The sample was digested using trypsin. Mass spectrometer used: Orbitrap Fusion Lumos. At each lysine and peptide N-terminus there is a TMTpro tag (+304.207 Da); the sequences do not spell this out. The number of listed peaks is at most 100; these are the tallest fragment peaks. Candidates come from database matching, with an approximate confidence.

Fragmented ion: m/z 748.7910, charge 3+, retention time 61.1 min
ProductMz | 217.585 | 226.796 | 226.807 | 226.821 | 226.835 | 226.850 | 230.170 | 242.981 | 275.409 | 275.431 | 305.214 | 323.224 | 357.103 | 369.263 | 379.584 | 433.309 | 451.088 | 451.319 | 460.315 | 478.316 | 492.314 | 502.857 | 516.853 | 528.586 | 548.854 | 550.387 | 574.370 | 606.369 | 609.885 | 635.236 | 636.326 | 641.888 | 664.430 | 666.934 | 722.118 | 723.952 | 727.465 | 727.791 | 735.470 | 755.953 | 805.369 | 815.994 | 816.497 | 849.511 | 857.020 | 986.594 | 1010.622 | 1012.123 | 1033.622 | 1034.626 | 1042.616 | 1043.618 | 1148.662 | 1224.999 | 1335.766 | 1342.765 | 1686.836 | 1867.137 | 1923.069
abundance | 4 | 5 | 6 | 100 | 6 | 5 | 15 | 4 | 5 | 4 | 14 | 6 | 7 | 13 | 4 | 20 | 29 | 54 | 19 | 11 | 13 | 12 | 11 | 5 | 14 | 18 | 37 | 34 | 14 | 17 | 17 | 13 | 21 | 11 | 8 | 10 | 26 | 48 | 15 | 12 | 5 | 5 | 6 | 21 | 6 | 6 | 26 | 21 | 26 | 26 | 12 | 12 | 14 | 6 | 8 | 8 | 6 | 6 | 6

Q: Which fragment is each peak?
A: 451.319 = y1, 606.369 = b5^2+, 1034.626 = y7 13C, 1033.622 = y7, 664.430 = y3, 849.511 = y5, 433.309 = y1-H2O, 550.387 = y2, 735.470 = y4, 305.214 = cleaved tag, 1148.662 = y8, 548.854 = b4^2+, 492.314 = b3^2+, 641.888 = b6^2+, 369.263 = b1^2+

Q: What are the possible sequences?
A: KM(ox)VIN(deam)ALNANVK [near certain, 99%]